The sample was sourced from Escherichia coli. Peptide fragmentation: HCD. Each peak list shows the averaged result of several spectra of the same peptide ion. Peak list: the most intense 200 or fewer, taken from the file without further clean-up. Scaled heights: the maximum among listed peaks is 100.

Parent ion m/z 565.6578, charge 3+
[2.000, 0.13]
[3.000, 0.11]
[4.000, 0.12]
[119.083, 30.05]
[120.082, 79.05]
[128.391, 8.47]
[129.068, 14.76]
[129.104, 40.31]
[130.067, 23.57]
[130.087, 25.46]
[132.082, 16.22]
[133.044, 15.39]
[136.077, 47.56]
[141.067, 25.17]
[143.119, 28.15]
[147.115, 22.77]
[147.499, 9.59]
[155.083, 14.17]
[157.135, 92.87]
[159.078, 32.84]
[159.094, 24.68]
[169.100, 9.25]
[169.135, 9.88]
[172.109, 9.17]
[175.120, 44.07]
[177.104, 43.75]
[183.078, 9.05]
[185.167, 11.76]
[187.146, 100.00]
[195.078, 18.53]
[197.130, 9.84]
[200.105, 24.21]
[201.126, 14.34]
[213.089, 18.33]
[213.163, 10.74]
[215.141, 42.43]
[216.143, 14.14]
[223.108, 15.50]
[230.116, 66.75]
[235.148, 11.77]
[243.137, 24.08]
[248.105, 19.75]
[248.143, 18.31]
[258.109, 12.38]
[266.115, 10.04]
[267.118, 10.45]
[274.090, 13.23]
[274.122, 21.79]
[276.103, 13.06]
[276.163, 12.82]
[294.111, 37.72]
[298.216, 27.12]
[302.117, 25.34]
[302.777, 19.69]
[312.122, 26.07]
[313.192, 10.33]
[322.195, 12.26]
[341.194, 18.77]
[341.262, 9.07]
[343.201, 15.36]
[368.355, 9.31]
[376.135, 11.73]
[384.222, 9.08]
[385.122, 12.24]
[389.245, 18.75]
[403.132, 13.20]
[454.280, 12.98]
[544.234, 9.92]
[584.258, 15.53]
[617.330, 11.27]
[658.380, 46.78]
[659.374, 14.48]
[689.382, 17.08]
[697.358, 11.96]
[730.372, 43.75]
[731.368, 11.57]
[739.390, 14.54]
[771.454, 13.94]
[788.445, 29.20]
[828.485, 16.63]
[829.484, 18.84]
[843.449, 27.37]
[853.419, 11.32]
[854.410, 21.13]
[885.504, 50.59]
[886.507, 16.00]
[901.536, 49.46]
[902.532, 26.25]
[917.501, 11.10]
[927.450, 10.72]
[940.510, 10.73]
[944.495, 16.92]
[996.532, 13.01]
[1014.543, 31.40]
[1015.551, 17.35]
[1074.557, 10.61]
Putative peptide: LAIALAQEGGIGFIH[+57.0215]K
Confidence in the match: almost certain, 99%
Modifications: carbamidomethylation on H15 | Share of listed intensity explained: 27% | Bond coverage: 9 of 15
What each peak is:
120.082  F immonium
129.104  y1-H2O+
130.087  y1-NH3+
147.115  y1+
157.135  a2+
298.216  b3+
313.192  LAQ internal
341.194  y2+
384.222  ALAQ internal
454.280  y3+
658.380  y5+
659.374  y5+ isotope
771.454  y6+
828.485  y7+
885.504  y8+
886.507  y8+ isotope
996.532  y9-H2O+
1014.543  y9+
1015.551  y9+ isotope